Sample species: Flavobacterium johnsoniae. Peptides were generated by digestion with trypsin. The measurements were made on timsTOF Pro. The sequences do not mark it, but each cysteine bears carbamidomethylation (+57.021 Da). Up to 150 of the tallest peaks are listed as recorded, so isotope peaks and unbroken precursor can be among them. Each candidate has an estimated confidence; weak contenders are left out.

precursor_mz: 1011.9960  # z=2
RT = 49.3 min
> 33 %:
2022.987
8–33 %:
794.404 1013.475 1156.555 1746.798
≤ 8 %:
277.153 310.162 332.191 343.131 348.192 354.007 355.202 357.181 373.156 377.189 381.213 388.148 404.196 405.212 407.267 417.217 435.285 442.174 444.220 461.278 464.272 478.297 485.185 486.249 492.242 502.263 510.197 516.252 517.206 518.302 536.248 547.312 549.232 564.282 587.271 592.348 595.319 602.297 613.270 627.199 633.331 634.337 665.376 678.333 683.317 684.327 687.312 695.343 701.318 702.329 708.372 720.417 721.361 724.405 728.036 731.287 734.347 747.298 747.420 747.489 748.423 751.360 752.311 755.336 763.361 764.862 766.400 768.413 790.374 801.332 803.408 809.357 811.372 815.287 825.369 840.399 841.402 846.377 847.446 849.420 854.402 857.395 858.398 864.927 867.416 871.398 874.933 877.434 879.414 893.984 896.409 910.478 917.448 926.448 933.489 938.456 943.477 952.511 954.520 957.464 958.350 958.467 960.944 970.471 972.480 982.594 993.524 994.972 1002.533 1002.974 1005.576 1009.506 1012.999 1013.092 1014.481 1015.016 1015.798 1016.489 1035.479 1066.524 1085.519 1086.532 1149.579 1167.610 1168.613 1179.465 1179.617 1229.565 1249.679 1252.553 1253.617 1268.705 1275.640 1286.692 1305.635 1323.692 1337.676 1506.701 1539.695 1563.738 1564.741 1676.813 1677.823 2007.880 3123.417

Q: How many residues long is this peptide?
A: Residue count: 19.

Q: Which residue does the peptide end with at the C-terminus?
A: K, lysine.

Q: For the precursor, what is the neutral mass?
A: The neutral mass is 2021.977 Da, from (m/z − 1.00728) × 2.

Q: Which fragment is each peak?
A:
407.267 → y3
478.297 → y4
592.348 → y5
794.404 → y7
957.464 → y8
1085.519 → y10
1156.555 → y11
277.153 → b2
348.192 → b3
461.278 → b4
518.302 → b5
633.331 → b6
867.416 → b8
938.456 → b9
1009.506 → b10
1066.524 → b11
1229.565 → b12
687.312 → y13-NH3++
864.927 → y17-H2O++
849.420 → b8-H2O
1002.974 → precursor-H2O++
2022.987 → precursor
388.148 → int. SDNA
634.337 → b6 isotope
958.467 → y8 isotope

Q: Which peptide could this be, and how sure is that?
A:
- YIALGDSFAAGYSDNALFK: secure, 99%

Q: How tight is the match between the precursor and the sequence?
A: The error is +2.0 ppm relative to the theoretical m/z of 1011.9940.

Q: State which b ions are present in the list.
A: b2, b3, b4, b5, b6, b8, b9, b10, b11 and b12.

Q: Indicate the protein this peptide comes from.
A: G-D-S-L family lipolytic protein (SAMN05444388_10812, A0A1M5R563), residues 42 to 60.